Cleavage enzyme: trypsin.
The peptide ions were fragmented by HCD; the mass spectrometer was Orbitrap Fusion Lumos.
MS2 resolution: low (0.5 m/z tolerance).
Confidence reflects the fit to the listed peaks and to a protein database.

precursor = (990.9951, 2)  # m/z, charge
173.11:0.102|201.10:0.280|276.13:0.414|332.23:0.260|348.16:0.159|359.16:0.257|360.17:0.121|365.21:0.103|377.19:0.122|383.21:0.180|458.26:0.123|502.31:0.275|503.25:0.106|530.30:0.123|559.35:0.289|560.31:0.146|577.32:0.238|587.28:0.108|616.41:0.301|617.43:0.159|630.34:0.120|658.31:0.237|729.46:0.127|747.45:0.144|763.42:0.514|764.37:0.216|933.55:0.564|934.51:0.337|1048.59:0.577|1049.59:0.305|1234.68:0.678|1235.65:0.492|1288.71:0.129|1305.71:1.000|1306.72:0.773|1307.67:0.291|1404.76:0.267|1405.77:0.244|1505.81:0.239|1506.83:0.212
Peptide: AEFQTVAWDGIFNGLNAK
Confidence in the match: 0.99
Modified residues: none
Chemical formula: C91H133N23O27
Monoisotopic mass: 1979.9741 Da
Bond coverage: 12 of 17
Order not shown by the fragments: A1-E2, G10-I11, G14-L15, N16-K18
Annotated peaks: 173.11 [a2] | 201.10 [b2] | 332.23 [y3] | 348.16 [b3] | 458.26 [b4-H2O] | 502.31 [y5] | 503.25 [y5 13C] | 559.35 [b5-H2O] | 577.32 [b5] | 616.41 [y6] | 617.43 [y6 13C] | 658.31 [b6-H2O] | 729.46 [b7-H2O] | 747.45 [b7] | 763.42 [y7] | 764.37 [y7 13C] | 933.55 [y9] | 934.51 [y9 13C] | 1048.59 [y10] | 1049.59 [y10 13C] | 1234.68 [y11] | 1235.65 [y11 13C] | 1288.71 [y12-NH3] | 1305.71 [y12] | 1306.72 [y12 13C] | 1404.76 [y13] | 1405.77 [y13 13C] | 1505.81 [y14] | 1506.83 [y14 13C]